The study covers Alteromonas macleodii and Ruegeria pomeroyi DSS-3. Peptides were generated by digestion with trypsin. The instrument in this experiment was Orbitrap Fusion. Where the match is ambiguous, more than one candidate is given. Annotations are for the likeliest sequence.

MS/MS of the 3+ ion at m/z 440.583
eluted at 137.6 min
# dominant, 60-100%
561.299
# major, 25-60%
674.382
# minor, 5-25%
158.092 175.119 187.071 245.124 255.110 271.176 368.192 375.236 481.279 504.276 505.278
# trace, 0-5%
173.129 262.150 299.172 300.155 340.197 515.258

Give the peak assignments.
175.119 y(1); 262.150 y(2); 375.236 y(3); 504.276 y(4); 561.299 y(5); 674.382 y(6); 299.172 b(4); 245.124 y(2)-NH3; 515.258 b(6)-H2O; 158.092 a(3); 271.176 a(4); 187.071 internal GE; 300.155 internal LGE

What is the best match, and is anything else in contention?
- AGGIFSILGELSR (almost certain, 99%)

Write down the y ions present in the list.
y1, y2, y3, y4, y5 and y6.

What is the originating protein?
Dihydroxy-acid dehydratase (ilvD, Q5LN98, Ruegeria pomeroyi), residues 330 to 342.

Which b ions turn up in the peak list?
b4.

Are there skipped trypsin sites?
None present.